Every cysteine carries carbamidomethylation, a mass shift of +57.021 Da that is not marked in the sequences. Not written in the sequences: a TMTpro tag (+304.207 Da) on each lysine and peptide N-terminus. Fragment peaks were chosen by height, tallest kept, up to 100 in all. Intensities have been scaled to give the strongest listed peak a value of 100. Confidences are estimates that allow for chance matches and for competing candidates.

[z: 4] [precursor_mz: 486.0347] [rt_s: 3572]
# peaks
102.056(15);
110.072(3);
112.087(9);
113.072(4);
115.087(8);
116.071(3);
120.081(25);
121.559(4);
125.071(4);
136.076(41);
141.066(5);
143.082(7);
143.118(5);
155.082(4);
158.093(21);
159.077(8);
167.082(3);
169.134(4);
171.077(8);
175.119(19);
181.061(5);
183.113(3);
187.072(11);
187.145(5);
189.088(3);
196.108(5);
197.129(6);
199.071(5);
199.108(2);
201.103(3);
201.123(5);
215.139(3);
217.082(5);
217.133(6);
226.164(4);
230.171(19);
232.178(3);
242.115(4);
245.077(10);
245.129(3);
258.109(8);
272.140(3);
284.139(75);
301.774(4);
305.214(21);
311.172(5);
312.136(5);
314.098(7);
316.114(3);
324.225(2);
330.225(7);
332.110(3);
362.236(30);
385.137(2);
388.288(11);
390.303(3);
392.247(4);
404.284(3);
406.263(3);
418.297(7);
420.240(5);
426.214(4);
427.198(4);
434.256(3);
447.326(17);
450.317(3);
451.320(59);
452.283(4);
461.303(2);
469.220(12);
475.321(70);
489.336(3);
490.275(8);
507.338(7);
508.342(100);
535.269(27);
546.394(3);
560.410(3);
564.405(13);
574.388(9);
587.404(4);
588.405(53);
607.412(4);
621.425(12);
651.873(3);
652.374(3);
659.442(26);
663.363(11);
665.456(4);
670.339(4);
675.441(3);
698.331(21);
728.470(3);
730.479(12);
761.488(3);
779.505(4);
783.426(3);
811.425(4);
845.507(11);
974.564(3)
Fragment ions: 451.320 [y1 +K]; 226.164 [y1^2]; 508.342 [y2 +G]; 621.425 [y3 +I]; 362.236 [b1 +G]; 475.321 [b2 +I]; 588.405 [b3 +L]; 659.442 [b4 +A]; 730.479 [b5 +A]; 845.507 [b6 +D]; 761.488 [y5-H2O]; 447.326 [a2]; 560.410 [a3]; 258.109 [internal AAD]; 314.098 [internal DES-H2O]; 316.114 [internal ADE]; 332.110 [internal DES]; 102.056 [Imm-E]; 305.214 [tag ion]
Proposed peptide: GILAADESTGTIGK
Confidence: 0.99
Chemical formula: C72[13C]14H147N17[15N]4O28; Calculated mass: 1940.1076 Da; Precursor mass error: +1.1 ppm; Share of listed intensity explained: 43%; Bond coverage: 9 of 13; Observed mass: 1940.110 Da; Residues whose order the peaks leave open: E7-T11

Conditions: The analysed material came from Arabidopsis thaliana. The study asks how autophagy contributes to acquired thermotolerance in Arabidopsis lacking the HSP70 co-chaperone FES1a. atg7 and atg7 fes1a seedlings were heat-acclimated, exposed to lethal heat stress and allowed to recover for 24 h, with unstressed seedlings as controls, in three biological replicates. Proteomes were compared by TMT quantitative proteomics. Enzyme used for proteolysis: trypsin. Tandem mass spectra were obtained on Q Exactive HF by means of HCD fragmentation.